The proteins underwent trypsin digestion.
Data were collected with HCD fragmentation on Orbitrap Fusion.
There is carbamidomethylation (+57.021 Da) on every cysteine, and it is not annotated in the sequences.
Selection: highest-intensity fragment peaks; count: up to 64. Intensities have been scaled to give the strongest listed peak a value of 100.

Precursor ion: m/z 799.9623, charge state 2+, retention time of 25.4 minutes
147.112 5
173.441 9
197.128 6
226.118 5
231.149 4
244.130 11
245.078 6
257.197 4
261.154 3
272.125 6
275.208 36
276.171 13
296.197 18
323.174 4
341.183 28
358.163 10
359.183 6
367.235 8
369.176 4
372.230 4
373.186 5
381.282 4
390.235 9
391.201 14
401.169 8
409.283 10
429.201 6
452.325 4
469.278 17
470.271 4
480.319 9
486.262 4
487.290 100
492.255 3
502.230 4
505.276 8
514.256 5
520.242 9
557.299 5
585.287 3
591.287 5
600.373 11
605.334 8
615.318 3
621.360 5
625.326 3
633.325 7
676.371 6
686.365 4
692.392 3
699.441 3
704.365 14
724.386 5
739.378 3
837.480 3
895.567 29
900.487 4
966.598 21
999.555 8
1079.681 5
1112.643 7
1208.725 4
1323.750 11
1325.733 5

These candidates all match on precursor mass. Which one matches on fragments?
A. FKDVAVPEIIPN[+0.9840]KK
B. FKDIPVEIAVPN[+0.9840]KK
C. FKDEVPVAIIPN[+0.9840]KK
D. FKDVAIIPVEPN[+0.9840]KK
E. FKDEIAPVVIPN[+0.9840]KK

Chosen: E (FKDEIAPVVIPN[+0.9840]KK). Matched b and y ions per candidate: 12 for A, 9 for B, 13 for C, 9 for D and 19 for E.

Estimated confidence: high
Ions assigned:
147.112	y1
275.208	y2
390.235	y3
487.290	y4
600.373	y5
699.441	y6
895.567	y8
966.598	y9
1079.681	y10
1208.725	y11
1323.750	y12
276.171	b2
391.201	b3
520.242	b4
633.325	b5
704.365	b6
900.487	b8
999.555	b9
1112.643	b10
257.197	y2-H2O
469.278	y4-H2O
373.186	b3-H2O
502.230	b4-H2O
615.318	b5-H2O
605.334	a5
676.371	a6
197.128	PV internal
244.130	KD internal
245.078	DE internal
296.197	PVV internal
341.183	PN[+0.9840]K internal
358.163	DEI internal
367.235	APVV internal
409.283	PVVI internal
429.201	DEIA internal
621.360	PVVIPN[+0.9840] internal